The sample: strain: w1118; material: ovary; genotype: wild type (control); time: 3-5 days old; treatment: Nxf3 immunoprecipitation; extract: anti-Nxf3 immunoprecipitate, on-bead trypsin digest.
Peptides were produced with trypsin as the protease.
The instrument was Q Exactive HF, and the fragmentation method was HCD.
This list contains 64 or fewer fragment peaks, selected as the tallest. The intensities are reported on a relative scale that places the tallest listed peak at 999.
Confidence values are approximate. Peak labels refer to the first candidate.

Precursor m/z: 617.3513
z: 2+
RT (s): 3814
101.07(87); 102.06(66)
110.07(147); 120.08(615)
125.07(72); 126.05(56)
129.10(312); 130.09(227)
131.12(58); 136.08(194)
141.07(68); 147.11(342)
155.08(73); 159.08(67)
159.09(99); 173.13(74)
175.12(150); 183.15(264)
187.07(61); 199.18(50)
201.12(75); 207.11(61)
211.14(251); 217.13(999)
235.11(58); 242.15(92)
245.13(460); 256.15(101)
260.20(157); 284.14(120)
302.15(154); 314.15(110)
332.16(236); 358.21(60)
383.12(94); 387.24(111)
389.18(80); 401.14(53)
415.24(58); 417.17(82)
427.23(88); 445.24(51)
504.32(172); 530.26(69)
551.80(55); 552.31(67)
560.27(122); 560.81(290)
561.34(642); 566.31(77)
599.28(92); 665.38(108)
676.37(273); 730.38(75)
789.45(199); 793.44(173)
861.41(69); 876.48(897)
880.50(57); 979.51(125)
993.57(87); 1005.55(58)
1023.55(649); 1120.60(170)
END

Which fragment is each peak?
int(PF-CO): 217.13
y8: 876.48
y9: 1023.55
y5: 561.34
Imm-F: 120.08
int(PF): 245.13
y1: 147.11
y1-H2O: 129.10
y10++: 560.81
y6: 676.37
a2: 183.15
b2: 211.14
int(PFS): 332.16
y1-NH3: 130.09
y7: 789.45
y4: 504.32
y10: 1120.60
y2: 260.20
int(GPF): 302.15
int(PFSLD): 560.27
int(PFS-H2O): 314.15
b4-H2O: 427.23
int(DGPF): 417.17
int(SL): 201.12
b7: 730.38
int(SL-CO): 173.13
int(GP): 155.08
y10-H2O++ isotope: 552.31
int(FS-CO): 207.11
b3: 358.21
int(GPFI): 415.24
int(FS): 235.11
y10-H2O++: 551.80
b4: 445.24

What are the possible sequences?
IPFSLDGPFIK (99%)

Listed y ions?
y1, y2, y4, y5, y6, y7, y8, y9 and y10.

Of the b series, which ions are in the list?
b2, b3, b4 and b7.

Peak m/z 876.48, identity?
That's y8 at m/z 876.48, in other words the last 8 residues (SLDGPFIK), charge 1+.

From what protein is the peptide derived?
Electrogenic aspartate/glutamate antiporter Aralar, mitochondrial (Aralar, Q9VA73), residues 143 to 153; the same sequence is also encoded elsewhere (other genes: 1).